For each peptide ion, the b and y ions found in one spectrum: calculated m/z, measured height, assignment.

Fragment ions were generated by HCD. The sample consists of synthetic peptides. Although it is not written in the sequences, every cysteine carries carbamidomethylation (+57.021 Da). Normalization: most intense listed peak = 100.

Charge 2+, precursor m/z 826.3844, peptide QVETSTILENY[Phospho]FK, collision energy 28
147.113	11	y1
228.134	26	b2
294.181	8	y2
357.177	11	b3
554.260	8	y8++
651.254	31	y4
712.821	23	y11++
780.296	26	y5
893.380	100	y6
1006.465	38	y7
1107.512	53	y8
1194.544	43	y9
1295.592	28	y10
1424.635	31	y11

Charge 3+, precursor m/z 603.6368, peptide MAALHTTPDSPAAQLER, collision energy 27
175.119	8	y1
203.085	10	b2
274.122	3	b3
304.162	8	y2
308.674	3	y5++
392.719	100	y7++
417.246	16	y3
436.235	15	y8++
469.724	3	b9++
513.240	13	b10++
524.265	11	b5
542.275	16	y10++
545.304	27	y4
561.766	13	b11++
597.285	13	b12++
616.341	60	y5
625.313	8	b6
687.378	47	y6
711.852	2	y13++
726.360	20	b7
784.431	54	y7
803.913	7	y15++
839.431	16	y16++
871.463	13	y8
938.440	18	b9
986.490	3	y9
1025.472	38	b10
1083.543	14	y10

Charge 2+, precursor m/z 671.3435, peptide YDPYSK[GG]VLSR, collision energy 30
175.119	2	y1
262.151	5	y2
279.098	6	b2
375.235	4	y3
376.150	2	b3
474.303	5	y4
483.772	3	y7++
532.298	100	y8++
589.812	4	y9++
716.441	5	y5
803.473	23	y6
966.537	11	y7
1063.589	18	y8
1178.616	1	y9

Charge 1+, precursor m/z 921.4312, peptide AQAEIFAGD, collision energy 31
134.045	2	y1
191.066	5	y2
200.103	71	b2
262.103	14	y3
271.140	54	b3
400.183	100	b4
409.172	16	y4
513.267	31	b5
522.256	9	y5
651.298	2	y6
660.335	15	b6
731.372	7	b7

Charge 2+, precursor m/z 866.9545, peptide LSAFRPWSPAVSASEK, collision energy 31
147.113	72	y1
276.155	44	y2
363.187	100	y3
434.225	39	y4
521.257	94	y5
557.296	40	b10++
575.330	41	b5
650.346	23	b12++
788.415	33	y8
858.462	54	b7
945.494	58	b8
1113.584	67	b10
1158.579	37	y11
1212.652	68	b11
1299.684	36	b12
1370.722	52	b13
1457.754	27	b14
1586.796	52	b15

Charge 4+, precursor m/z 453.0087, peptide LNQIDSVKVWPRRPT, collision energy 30
228.134	12	b2
313.690	1	y5++
356.193	6	b3
380.233	1	y9+++
406.730	7	y6++
409.244	14	y10+++
447.586	26	y11+++
456.264	15	y7++
479.605	2	b12+++
485.281	15	y12+++
520.312	29	y8++
527.967	6	y13+++
565.981	18	y14+++
569.846	10	y9++
613.362	39	y10++
670.875	100	y11++
718.904	5	b12++
727.417	64	y12++
791.447	2	y13++

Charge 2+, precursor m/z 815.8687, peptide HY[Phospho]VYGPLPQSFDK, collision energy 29
147.113	16	y1
262.140	18	y2
381.096	92	b2
409.208	8	y3
480.164	42	b3
496.240	28	y4
624.299	3	y5
643.228	32	b4
700.249	20	b5
721.352	100	y6
797.302	3	b6
910.386	81	b7
931.488	19	y8
988.510	46	y9
1135.497	10	b9
1151.573	39	y10
1222.529	9	b10
1250.642	42	y11
1484.625	8	b12
1493.671	24	y12

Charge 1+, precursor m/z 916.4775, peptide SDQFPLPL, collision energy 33
203.066	7	b2
229.155	100	y2
331.125	31	b3
342.239	3	y3
439.292	6	y4
478.193	11	b4
575.246	9	b5
586.360	2	y5
688.330	3	b6